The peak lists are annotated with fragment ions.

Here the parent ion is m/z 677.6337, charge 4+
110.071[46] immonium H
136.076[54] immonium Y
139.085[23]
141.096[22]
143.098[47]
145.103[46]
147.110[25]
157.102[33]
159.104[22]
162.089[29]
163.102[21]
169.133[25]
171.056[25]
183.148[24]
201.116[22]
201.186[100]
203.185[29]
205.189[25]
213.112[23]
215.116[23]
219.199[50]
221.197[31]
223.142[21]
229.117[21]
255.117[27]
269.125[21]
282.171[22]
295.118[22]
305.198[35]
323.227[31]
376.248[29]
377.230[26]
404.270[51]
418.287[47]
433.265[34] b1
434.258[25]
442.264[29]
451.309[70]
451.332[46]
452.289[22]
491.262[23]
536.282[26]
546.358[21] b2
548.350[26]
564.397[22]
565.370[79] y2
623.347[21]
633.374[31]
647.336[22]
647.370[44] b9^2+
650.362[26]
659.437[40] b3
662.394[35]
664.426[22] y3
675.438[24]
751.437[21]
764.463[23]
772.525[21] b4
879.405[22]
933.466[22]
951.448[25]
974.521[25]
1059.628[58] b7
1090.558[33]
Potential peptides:
#1 [iTRAQ8plex]-QLLLTEGPHLYYVDPVNK[iTRAQ8plex] 0.90
Modifications: an iTRAQ 8-plex tag on the N-terminus and an iTRAQ 8-plex tag on K18
Calculated mass: 2706.5206 Da
Precursor error: -5.5 ppm
Matched intensity: 21%
Backbone bonds with an ion: 8 of 17
Protein match: 3-phosphoinositide-dependent protein kinase 1 (PDPK1, A0ABI7WKV8)
Position in protein: 484-501
Observed mass: 2706.506 Da
Stretches of unproven order: T5-G7, P8-H9, L10-P15, N17-K18

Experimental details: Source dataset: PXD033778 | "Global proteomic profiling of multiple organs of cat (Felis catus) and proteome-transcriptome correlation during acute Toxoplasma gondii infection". The sample comes from Felis catus. Recorded for this sample: time: 7 days post-infection. For digestion, trypsin was used. Source instrument: TripleTOF 5600.